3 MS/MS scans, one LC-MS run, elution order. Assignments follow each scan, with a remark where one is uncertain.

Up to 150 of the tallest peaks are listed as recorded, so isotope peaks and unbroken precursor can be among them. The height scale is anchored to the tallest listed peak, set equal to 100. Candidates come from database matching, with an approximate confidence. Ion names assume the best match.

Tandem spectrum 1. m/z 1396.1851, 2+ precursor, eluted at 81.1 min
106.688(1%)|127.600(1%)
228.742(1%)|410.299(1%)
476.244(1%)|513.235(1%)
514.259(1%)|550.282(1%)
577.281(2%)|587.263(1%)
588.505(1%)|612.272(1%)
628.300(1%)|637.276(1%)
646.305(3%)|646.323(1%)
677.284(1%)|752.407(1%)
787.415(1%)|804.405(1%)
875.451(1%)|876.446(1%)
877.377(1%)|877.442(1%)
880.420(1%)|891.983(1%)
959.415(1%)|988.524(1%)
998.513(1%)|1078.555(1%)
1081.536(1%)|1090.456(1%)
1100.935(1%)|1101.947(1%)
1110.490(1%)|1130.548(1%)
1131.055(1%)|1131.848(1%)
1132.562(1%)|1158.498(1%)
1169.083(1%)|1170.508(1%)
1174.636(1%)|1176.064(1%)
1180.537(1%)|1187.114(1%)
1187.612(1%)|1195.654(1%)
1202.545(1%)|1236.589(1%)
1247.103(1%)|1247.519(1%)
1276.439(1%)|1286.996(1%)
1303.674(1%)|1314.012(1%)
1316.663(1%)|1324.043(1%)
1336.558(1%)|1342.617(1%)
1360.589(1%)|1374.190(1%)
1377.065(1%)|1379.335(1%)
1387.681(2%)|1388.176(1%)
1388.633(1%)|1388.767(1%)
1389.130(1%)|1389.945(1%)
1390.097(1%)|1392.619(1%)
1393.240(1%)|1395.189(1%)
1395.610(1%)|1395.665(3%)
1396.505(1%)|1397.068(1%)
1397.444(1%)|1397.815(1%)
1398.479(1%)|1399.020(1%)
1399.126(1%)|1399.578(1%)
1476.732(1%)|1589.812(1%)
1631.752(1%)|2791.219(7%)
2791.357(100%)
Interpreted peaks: 476.244 (y(4)), 577.281 (y(5) +T), 804.405 (y(7) +QV), 875.451 (y(8) +A), 988.524 (y(9) +L), 1174.636 (y(11) +VS), 1476.732 (y(13) +C(+71.04)Q), 1589.812 (y(14) +I), 1130.548 (y(21)^2), 1187.114 (y(22)^2 +I), 646.305 (b(6)), 959.415 (b(9) +PTD), 1202.545 (b(12) +GSV), 514.259 (b(5)-18), 628.300 (b(6)-18), 1387.681 (prec-17^2), 2791.357 (prec), 1131.055 (y(21)^2 iso1), 1187.612 (y(22)^2 iso1), 1388.176 (prec-17^2 iso1)
Assignment: TSETINPTDGSVIC(+71.04)QVSLAQVTDVDK [low, 60%]

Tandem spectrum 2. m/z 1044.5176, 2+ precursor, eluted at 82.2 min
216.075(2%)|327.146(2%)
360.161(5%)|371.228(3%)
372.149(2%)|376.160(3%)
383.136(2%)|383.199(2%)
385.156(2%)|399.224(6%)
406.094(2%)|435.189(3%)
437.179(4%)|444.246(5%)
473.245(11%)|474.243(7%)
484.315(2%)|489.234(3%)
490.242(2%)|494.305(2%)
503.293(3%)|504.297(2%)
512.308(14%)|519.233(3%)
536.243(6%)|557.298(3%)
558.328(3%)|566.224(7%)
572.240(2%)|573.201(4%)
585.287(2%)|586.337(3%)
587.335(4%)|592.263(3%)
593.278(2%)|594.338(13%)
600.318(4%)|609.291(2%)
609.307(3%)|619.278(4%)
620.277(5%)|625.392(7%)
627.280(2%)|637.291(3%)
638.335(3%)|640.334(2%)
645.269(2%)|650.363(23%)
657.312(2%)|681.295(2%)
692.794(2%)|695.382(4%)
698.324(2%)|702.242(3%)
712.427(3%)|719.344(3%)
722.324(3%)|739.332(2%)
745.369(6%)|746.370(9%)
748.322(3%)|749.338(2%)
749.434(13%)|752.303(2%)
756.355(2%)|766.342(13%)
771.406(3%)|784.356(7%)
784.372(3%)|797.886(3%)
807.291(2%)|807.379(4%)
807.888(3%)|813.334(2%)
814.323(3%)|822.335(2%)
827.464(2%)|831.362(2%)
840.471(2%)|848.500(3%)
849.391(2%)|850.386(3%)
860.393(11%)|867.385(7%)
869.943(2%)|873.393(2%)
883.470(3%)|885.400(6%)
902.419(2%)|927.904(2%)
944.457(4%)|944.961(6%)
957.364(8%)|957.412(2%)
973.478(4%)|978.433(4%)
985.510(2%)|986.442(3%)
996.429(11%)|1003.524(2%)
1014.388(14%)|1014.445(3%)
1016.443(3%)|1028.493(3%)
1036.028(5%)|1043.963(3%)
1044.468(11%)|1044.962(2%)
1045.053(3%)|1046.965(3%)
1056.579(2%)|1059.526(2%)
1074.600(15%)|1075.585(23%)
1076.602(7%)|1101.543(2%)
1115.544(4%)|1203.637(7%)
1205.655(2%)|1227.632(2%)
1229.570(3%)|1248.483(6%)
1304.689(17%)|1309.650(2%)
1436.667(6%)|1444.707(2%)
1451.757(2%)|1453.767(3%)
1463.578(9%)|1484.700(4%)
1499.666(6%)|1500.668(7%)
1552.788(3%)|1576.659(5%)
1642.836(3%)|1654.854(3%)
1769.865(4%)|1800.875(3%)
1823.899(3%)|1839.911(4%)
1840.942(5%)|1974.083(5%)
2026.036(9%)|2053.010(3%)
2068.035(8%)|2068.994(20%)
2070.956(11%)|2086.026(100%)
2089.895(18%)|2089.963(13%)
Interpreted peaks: 503.293 (y(4)), 650.363 (y(5) +F), 749.434 (y(6) +V), 848.500 (y(7) +V), 1074.600 (y(9) +PE), 1203.637 (y(10) +E), 1304.689 (y(11) +T), 1451.757 (y(12) +F), 1552.788 (y(13) +T), 1800.875 (y(15) +M(+15.99)T), 944.457 (y(16)^2 +S), 435.189 (b(4)), 536.243 (b(5) +T), 637.291 (b(6) +T), 784.356 (b(7) +F), 885.400 (b(8) +T), 1014.445 (b(9) +E), 1056.579 (y(9)-18), 619.278 (b(6)-18), 766.342 (b(7)-18), 867.385 (b(8)-18), 996.429 (b(9)-18), 609.291 (a(6)), 1036.028 (prec-17^2), 944.961 (y(16)^2 iso1)
Assignment: SISM(+15.99)TTFTEPEVVFLQSR [high, 99%]
Molecular formula: C92H146N22O31S

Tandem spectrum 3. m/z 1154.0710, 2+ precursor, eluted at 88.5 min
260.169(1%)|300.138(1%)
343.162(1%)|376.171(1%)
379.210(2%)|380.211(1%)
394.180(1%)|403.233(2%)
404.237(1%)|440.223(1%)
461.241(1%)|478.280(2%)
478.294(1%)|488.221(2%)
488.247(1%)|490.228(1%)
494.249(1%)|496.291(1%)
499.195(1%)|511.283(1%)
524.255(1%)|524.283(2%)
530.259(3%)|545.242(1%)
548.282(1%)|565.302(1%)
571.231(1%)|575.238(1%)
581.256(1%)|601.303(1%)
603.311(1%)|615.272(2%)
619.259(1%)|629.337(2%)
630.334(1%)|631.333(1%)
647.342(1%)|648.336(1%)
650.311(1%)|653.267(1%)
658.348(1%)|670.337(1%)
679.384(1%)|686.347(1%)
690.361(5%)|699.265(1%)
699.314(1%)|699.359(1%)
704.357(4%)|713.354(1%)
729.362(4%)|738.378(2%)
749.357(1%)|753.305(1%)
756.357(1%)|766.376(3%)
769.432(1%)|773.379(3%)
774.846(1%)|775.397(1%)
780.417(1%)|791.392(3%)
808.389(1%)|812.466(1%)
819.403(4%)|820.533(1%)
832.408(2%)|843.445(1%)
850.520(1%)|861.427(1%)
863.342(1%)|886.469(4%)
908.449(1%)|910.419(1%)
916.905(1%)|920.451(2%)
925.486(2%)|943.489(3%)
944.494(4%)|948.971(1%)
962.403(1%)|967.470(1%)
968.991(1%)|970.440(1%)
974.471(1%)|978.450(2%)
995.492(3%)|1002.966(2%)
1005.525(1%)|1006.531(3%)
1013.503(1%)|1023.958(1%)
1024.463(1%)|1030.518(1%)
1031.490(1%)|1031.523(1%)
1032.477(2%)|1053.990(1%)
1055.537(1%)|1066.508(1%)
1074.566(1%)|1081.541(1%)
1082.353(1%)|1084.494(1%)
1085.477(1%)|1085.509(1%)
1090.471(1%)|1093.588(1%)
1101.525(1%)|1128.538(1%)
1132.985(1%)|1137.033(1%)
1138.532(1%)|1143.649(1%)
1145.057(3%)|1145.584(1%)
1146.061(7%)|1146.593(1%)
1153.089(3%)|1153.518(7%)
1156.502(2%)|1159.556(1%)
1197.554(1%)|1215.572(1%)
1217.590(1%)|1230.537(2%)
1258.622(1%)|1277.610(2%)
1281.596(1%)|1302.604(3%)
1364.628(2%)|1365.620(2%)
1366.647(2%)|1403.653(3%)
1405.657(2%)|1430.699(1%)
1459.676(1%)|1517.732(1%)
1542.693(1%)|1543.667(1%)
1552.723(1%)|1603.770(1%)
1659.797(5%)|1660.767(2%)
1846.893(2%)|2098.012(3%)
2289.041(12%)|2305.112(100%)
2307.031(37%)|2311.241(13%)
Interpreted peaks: 403.233 (y(3) +DLR), 690.361 (y(5) +C(+71.04)L), 819.403 (y(6) +E), 920.451 (y(7) +T), 1277.610 (y(10) +DLE), 1364.628 (y(11) +S), 488.221 (b(4)), 601.303 (b(5) +L), 729.362 (b(6) +Q), 943.489 (b(8) +TI), 1030.518 (b(9) +S), 1258.622 (b(11) +DL), 1031.490 (y(8)-18), 1032.477 (y(8)-17), 925.486 (b(8)-18), 1013.503 (b(9)-17), 1128.538 (b(10)-17), 1145.057 (prec-18^2), 1031.523 (b(9) iso1), 1365.620 (y(11) iso1)
Assignment: IAEC(+71.04)LQTISDLETEC(+71.04)LDLR [fairly high, 90%]
Molecular formula: C96H163N25O36S2

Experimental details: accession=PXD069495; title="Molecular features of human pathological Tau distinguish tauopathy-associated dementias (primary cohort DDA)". Organism of origin: Homo sapiens. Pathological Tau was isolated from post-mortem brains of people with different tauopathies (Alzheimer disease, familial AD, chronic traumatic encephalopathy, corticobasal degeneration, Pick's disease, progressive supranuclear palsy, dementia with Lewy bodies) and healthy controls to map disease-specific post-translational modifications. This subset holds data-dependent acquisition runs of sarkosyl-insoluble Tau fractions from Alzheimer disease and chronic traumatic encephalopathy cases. Conditions of this sample: material: cerebral cortex; clinical group: chronic traumatic encephalopathy; extract: sarkosyl-insoluble fraction. Protein digestion was performed with trypsin. The instrument used was timsTOF Pro.